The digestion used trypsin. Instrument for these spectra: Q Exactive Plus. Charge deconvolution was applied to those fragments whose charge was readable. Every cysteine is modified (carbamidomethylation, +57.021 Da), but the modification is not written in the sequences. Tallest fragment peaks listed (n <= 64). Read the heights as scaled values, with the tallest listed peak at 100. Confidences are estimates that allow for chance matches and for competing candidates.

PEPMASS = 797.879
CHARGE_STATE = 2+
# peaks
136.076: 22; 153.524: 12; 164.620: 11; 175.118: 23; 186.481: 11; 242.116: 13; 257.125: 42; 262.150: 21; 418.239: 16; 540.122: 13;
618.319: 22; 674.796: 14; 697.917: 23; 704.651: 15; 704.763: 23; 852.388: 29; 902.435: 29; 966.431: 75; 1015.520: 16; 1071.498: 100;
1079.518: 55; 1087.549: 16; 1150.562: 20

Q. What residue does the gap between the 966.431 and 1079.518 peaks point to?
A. Peak-to-peak difference 113.087; matches leucine or isoleucine (L/I), residue mass 113.084.

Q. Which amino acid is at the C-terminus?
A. R, that is, arginine.

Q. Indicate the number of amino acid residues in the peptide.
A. Number of residues: 16.

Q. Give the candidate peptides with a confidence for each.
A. ASTGQAINSM(ox)EAGVSR - 0.99

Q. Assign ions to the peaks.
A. 175.118 is y1; 242.116 is b3-H2O; 257.125 is int(GQA); 262.150 is y2; 418.239 is y4; 618.319 is y6; 852.388 is y8; 902.435 is y9-CH4SO; 966.431 is y9; 1015.520 is y10-CH4SO; 1079.518 is y10; 1150.562 is y11